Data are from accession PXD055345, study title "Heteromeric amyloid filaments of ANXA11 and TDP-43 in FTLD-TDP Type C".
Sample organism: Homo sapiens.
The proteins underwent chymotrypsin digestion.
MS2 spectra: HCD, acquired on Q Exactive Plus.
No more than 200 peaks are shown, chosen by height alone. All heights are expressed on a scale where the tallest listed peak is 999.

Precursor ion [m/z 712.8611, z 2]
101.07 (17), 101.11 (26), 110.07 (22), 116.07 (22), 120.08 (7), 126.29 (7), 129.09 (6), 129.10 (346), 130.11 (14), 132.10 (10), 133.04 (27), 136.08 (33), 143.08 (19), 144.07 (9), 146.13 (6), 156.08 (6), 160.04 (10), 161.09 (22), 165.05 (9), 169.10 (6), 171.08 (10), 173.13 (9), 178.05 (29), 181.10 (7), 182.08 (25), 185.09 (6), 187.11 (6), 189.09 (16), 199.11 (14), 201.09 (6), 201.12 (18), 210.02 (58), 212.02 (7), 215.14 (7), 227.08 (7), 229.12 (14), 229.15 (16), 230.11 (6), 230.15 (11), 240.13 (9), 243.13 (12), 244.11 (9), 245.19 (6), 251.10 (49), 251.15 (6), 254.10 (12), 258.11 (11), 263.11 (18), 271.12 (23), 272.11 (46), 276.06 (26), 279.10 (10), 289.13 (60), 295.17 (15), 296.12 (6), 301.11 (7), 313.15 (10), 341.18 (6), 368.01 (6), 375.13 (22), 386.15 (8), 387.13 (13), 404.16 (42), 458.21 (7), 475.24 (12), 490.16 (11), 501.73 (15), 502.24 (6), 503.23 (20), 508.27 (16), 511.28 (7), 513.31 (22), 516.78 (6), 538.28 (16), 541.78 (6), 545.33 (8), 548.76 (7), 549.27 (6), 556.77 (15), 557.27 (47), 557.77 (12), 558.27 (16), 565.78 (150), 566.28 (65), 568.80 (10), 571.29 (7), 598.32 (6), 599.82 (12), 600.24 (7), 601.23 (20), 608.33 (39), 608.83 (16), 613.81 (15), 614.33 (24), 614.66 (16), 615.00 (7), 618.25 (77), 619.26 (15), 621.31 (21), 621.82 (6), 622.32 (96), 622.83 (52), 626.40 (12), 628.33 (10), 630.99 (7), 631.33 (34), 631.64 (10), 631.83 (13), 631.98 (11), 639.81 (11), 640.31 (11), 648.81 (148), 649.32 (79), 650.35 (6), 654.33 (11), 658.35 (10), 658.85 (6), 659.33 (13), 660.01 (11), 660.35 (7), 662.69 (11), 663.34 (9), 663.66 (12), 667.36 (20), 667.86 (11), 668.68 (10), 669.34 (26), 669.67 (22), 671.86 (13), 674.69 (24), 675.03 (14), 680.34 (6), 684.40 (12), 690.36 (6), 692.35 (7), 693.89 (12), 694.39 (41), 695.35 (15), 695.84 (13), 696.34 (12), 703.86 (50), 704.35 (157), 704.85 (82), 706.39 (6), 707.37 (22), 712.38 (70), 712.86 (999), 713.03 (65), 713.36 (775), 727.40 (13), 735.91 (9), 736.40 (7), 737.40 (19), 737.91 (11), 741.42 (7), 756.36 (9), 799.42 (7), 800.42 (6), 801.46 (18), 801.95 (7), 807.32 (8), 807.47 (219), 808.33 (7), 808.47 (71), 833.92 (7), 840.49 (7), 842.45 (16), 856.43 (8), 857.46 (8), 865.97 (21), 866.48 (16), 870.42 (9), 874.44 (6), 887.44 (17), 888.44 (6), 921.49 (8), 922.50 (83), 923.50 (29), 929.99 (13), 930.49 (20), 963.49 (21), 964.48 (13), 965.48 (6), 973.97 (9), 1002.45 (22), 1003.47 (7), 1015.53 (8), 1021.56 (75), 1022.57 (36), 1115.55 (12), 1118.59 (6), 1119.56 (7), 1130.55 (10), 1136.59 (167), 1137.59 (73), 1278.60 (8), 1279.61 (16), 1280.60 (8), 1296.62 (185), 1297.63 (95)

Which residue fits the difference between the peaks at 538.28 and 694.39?
The distance between the peaks is 156.11, which fits the residue mass of arginine (R), 156.10.

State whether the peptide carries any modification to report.
Yes. Reportable: carbamidomethylation on C2.

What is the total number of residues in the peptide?
11 amino acid residues.

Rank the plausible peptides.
{"KC(cam)DVDIRKDLY": "99%"}

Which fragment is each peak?
101.11 = a1, 133.04 = imm C(cam), 136.08 = imm Y, 182.08 = y1, 201.12 = int(DI-CO), 229.12 = int(DI), 271.12 = b2-H2O, 272.11 = b2-NH3, 276.06 = int(C(cam)D), 289.13 = b2, 295.17 = y2, 301.11 = b5-NH3 2+, 375.13 = int(C(cam)DV), 386.15 = b3-H2O, 387.13 = b3-NH3, 404.16 = b3, 475.24 = a4, 490.16 = int(C(cam)DVD), 503.23 = b4, 508.27 = b8 2+, 511.28 = y8 2+, 513.31 = int(DIRK), 538.28 = y4, 556.77 = b9-H2O 2+, 557.27 = b9-NH3 2+, 557.77 = b9-NH3 2+ M+1, 558.27 = b9-NH3 2+ M+2, 565.78 = b9 2+, 566.28 = b9 2+ M+1, 568.80 = y9 2+, 600.24 = b5-H2O, 601.23 = b5-NH3, 613.81 = b10-NH3 2+, 618.25 = b5, 619.26 = b5 M+1, 622.32 = b10 2+, 622.83 = b10 2+ M+1, 639.81 = y10-H2O 2+, 648.81 = y10 2+, 649.32 = y10 2+ M+1, 694.39 = y5, 703.86 = precursor-H2O 2+, 704.35 = precursor-NH3 2+, 704.85 = precursor-NH3 2+ M+1, 712.86 = precursor 2+, 713.36 = precursor 2+ M+1, 807.47 = y6, 808.47 = y6 M+1, 887.44 = b7, 888.44 = b7 M+1, 922.50 = y7, 923.50 = y7 M+1, 1015.53 = b8, 1021.56 = y8, 1022.57 = y8 M+1, 1119.56 = y9-NH3, 1130.55 = b9, 1136.59 = y9, 1137.59 = y9 M+1, 1279.61 = y10-NH3, 1280.60 = y10-NH3 M+1, 1296.62 = y10, 1297.63 = y10 M+1

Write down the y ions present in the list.
y1, y2, y4, y5, y6, y7, y8, y9 and y10.

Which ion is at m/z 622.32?
m/z 622.32 is labelled b10 2+, which refers to the first 10 residues (KCDVDIRKDL), charge 2+.